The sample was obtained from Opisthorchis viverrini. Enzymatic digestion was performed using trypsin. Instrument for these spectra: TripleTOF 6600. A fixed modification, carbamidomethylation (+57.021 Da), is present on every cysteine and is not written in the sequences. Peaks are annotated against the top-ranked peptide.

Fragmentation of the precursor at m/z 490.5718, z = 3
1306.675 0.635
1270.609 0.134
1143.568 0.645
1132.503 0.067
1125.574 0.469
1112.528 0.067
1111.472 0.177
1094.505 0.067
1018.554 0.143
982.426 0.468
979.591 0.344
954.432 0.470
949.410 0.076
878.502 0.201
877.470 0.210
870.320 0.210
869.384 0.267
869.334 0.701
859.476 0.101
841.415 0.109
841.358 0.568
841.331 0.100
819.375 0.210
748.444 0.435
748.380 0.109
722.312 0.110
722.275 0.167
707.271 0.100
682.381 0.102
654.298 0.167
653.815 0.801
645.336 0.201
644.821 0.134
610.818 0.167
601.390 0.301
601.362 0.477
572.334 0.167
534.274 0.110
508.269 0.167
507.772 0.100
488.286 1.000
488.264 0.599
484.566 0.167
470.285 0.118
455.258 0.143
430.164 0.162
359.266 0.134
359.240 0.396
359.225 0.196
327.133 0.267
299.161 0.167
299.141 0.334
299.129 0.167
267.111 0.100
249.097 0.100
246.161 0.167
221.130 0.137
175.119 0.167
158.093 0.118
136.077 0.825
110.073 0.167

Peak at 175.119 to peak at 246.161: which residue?
Observed 71.042, residue mass 71.037, matched to alanine (A).

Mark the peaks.
110.073 (imm(H)), 136.077 (imm(Y)), 158.093 (y1-NH3), 175.119 (y1), 246.161 (y2), 299.141 (a2), 327.133 (b2), 359.240 (y3), 484.566 (prec-H2O+++), 488.286 (y4), 507.772 (y8++), 601.362 (y5), 644.821 (y10-H2O++), 653.815 (y10++), 722.275 (b5), 748.444 (y6), 859.476 (y7-H2O), 869.334 (b6), 877.470 (y7), 954.432 (a7), 982.426 (b7), 1111.472 (b8), 1125.574 (y9-H2O), 1143.568 (y9)

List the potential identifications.
YYEHEFIELAR, 99%

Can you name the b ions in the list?
b2, b5, b6, b7 and b8.

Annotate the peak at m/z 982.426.
The ion b7 accounts for m/z 982.426: the first 7 residues (YYEHEFI), charge 1+.

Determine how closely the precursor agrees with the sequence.
m/z calculated: 490.5735. Resulting error: -3.5 ppm.

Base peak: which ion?
The peak at m/z 488.286 is the ion y4, which here means the last 4 residues (ELAR), charge 1+.